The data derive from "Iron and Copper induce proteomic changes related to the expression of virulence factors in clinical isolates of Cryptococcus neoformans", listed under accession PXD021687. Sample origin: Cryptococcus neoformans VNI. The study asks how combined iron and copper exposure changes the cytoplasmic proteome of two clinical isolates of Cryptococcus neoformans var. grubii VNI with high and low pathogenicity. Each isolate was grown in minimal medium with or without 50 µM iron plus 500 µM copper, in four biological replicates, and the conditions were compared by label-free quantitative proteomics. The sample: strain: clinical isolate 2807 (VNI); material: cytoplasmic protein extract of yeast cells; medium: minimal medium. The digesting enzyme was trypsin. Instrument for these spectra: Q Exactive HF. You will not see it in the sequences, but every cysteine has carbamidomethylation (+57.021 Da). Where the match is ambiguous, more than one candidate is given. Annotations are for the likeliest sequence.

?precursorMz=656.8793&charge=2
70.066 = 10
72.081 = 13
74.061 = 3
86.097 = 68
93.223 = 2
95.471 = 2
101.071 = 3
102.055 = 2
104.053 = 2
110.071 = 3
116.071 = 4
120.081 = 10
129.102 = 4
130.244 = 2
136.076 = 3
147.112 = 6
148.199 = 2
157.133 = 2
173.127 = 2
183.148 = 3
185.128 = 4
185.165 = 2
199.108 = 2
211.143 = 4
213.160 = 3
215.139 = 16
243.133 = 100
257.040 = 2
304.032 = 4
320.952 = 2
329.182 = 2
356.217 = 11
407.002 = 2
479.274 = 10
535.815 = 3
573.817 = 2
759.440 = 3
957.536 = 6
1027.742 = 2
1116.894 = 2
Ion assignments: 70.066 [imm(P)]; 72.081 [imm(V)]; 74.061 [imm(T)]; 86.097 [imm(L/I)]; 102.055 [imm(E)]; 129.102 [y1-H2O]; 147.112 [y1]; 183.148 [internal IP-CO]; 185.165 [internal IV-CO]; 199.108 [internal PT]; 211.143 [internal IP]; 213.160 [internal IV]; 215.139 [a2]; 243.133 [b2]; 356.217 [b3]; 479.274 [y8++]; 535.815 [y9++]; 759.440 [y6]; 957.536 [y8]
Match: LEIPTWVDIVK (probable, 90%)
Modifications: none; Molecular formula: C63H101N13O17; Theoretical neutral mass: 1311.7438 Da; Cleavages seen: 4 of 10; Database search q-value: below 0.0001; Protein match: Small subunit ribosomal protein S19e (CNAG_03000, J9VH03); Protein positions: 26-36; Neutral mass: 1311.744 Da